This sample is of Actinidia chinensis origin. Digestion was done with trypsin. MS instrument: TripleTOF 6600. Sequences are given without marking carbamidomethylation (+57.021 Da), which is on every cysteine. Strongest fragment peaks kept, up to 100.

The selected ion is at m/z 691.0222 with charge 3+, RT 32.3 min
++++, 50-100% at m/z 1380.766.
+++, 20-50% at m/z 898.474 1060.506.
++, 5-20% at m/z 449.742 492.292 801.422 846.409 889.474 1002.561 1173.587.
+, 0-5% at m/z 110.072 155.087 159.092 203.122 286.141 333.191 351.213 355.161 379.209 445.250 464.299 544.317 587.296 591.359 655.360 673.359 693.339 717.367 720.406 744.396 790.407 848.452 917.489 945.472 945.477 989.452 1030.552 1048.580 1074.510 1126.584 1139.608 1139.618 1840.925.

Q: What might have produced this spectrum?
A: AGSRPTFEVDLPGAEVGNVR
Assignment confidence: confident

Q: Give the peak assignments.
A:
286.141 → int EVG
355.161 → int PGAE
445.250 → y4+
449.742 → y9++
544.317 → y5+
587.296 → b11++
655.360 → y6-H2O+
673.359 → y6+
717.367 → b7+
744.396 → y7+
801.422 → y8+
846.409 → b8+
898.474 → y9+
945.477 → b9+
1060.506 → b10+
1126.584 → y11+
1173.587 → b11+

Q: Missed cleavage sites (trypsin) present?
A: Zero.